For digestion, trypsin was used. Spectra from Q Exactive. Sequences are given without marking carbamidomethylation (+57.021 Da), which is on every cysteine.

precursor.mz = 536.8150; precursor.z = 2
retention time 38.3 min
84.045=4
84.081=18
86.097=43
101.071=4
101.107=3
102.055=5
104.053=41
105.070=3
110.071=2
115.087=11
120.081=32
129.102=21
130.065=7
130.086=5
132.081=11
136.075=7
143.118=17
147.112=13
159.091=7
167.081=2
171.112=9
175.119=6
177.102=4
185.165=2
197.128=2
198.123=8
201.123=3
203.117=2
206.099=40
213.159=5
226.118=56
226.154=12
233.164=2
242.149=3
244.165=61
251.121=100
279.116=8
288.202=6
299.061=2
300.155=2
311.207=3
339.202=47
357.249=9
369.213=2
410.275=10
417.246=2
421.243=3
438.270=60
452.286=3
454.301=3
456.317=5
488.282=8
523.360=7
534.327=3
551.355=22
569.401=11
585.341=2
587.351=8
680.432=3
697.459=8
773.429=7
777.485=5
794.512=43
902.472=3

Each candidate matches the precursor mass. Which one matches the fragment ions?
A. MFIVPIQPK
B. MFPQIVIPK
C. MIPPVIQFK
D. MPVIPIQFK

The answer is MFPQIVIPK, option B.

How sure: 99%
Ions assigned:
  84.045 immonium Q-17
  84.081 immonium K-17
  86.097 immonium L/I
  101.071 immonium Q
  101.107 immonium K
  104.053 immonium M
  120.081 immonium F
  129.102 y1-18
  130.086 y1-17
  147.112 y1
  185.165 internal IV-28
  198.123 internal PQ-28
  213.159 internal IV
  226.118 internal PQ
  226.154 y2-18
  242.149 internal QI
  244.165 y2
  251.121 a2
  279.116 b2
  339.202 internal PQI
  357.249 y3
  438.270 internal PQIV
  454.301 internal QIVI
  456.317 y4
  551.355 internal PQIVI
  569.401 y5
  680.432 y6-17
  697.459 y6
  777.485 y7-17
  794.512 y7
Probable co-eluting peptide: GLEWVAEIR, 2+, precursor 536.79. Ions: b2 171.112, y1 175.119, y2 288.202, b3 300.155, y3 417.246, y4 488.282, y5 587.351, y6 773.429, y7 902.472